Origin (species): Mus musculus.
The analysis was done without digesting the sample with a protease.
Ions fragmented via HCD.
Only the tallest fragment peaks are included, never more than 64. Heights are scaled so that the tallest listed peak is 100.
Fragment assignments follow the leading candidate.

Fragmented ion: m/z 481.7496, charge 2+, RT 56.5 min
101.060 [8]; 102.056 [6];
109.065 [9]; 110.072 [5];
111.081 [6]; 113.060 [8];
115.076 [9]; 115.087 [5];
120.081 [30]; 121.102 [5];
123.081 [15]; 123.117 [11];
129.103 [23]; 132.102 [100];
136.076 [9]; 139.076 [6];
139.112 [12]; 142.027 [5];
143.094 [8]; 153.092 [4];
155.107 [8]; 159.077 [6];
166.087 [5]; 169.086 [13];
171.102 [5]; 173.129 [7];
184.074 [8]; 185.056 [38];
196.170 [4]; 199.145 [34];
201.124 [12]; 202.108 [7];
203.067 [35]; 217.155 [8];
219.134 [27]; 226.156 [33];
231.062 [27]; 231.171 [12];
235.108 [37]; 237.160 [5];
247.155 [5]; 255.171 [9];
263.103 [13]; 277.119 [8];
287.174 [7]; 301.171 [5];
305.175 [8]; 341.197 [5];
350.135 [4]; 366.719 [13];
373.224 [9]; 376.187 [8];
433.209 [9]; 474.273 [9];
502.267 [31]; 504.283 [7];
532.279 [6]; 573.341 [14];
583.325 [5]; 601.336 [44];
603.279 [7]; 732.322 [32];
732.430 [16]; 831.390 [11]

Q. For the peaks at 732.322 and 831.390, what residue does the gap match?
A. Spacing 99.068 -> valine (V), residue mass 99.068.

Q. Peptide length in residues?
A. Number of residues: 8.

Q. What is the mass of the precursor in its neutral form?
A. (m/z − 1.00728) × 2 = 961.485 Da.

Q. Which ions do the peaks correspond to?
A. 132.102: y1, 231.171: y2, 732.430: y6, 366.719: y6²⁺, 231.062: b2, 603.279: b5, 732.322: b6, 831.390: b7, 203.067: a2, 373.224: internal PKF, 376.187: internal FEV, 502.267: internal PKFE, 504.283: internal KFEV, 601.336: internal PKFEV, 102.056: Imm-E, 120.081: Imm-F

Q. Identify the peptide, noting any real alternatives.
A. DDPKFEVI
Chance of being right: 0.95

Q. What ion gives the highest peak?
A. m/z 132.102 is labelled y1, which refers to the last residue (I), charge 1+.

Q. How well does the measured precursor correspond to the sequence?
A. Theoretical m/z = 481.7451, thus error = +9.3 ppm.